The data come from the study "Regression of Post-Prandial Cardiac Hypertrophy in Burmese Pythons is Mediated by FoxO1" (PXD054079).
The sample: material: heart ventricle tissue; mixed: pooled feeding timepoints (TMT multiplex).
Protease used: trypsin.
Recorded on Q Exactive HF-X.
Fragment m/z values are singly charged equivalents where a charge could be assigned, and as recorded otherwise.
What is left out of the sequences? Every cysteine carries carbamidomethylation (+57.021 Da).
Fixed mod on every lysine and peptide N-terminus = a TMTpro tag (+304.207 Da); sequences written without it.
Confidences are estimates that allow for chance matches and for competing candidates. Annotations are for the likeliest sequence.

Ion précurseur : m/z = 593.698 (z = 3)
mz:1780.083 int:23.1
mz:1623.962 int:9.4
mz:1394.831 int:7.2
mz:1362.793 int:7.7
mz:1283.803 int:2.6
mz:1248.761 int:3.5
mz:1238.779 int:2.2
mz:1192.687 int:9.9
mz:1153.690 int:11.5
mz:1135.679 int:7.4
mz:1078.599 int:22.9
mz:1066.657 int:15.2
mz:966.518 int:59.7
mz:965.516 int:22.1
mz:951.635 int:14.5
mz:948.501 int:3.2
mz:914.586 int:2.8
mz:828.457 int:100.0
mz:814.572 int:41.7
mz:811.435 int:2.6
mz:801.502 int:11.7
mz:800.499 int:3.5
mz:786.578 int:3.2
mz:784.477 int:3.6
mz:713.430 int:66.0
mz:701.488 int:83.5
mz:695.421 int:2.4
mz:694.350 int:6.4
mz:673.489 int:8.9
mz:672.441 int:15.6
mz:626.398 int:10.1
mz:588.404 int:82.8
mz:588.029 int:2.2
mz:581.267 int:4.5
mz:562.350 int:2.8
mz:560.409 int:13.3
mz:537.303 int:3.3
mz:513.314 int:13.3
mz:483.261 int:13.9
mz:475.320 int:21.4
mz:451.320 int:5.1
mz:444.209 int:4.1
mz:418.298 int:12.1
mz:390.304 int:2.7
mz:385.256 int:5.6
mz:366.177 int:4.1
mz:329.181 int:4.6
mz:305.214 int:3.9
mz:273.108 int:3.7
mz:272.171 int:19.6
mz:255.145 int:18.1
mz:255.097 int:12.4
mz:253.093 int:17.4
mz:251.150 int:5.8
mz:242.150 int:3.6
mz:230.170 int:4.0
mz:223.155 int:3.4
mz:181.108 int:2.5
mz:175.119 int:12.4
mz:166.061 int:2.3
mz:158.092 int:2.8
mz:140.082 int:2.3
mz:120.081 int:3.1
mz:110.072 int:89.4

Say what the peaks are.
y1 = 175.119 | y2 = 272.171 | y3 = 385.256 | y4 = 513.314 | y5 = 626.398 | y6 = 713.430 | y7 = 828.457 | y8 = 965.516 | y8(2+) = 483.261 | y9 = 1078.599 | b1 = 418.298 | b2 = 475.320 | b3 = 588.404 | b4 = 701.488 | b5 = 814.572 | b6 = 951.635 | b7 = 1066.657 | b8 = 1153.690 | b10 = 1394.831 | y1-NH3 = 158.092 | y2-NH3 = 255.145 | y6-H2O = 695.421 | y7-NH3 = 811.435 | b8-H2O = 1135.679 | b9-H2O = 1248.761 | a1 = 390.304 | a3 = 560.409 | a4 = 673.489 | a5 = 786.578 | int(LH-CO) = 223.155 | int(IQ) = 242.150 | int(LH) = 251.150 | int(HD) = 253.093 | int(SIQ) = 329.181 | int(LHD) = 366.177 | int(DSIQ) = 444.209 | immonium H = 110.072 | whole tag = 305.214

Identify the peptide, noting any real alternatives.
LGLLLHDSIQIPR
Match confidence: very high

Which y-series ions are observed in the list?
y1, y2, y3, y4, y5, y6, y7, y8 and y9.

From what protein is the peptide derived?
Dystrophin isoform X1 (LOC103059503, A0A9F2WC57), residues 166 to 178.

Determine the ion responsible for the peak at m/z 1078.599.
At m/z 1078.599 the ion is y9, which denotes the last 9 residues (LHDSIQIPR), charge 1+.